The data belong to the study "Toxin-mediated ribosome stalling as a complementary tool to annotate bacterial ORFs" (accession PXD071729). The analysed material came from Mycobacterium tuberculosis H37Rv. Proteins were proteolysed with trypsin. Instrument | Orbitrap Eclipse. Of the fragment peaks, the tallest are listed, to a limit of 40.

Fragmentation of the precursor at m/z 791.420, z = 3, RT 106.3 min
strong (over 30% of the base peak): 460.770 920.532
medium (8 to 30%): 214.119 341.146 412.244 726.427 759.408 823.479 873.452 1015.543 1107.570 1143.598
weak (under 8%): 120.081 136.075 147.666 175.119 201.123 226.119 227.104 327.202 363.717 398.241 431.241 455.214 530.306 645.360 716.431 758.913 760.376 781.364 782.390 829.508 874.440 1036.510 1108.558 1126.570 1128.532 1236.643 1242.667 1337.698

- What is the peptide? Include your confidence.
  1) AAALAFEQAYAMTLPPPVVAANR	99%

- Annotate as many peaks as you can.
    175.119 y1 +R
  431.241 y4 +AAN
  530.306 y5 +V
  726.427 y7 +PV
  363.717 y7++
  823.479 y8 +P
  412.244 y8++
  920.532 y9 +P
  460.770 y9++
  214.119 b3 +AAA
  327.202 b4 +L
  398.241 b5 +A
  873.452 b9
  1036.510 b10 +Y
  120.081 imm(F)
  136.075 imm(Y)

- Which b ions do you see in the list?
  b3, b4, b5, b9 and b10.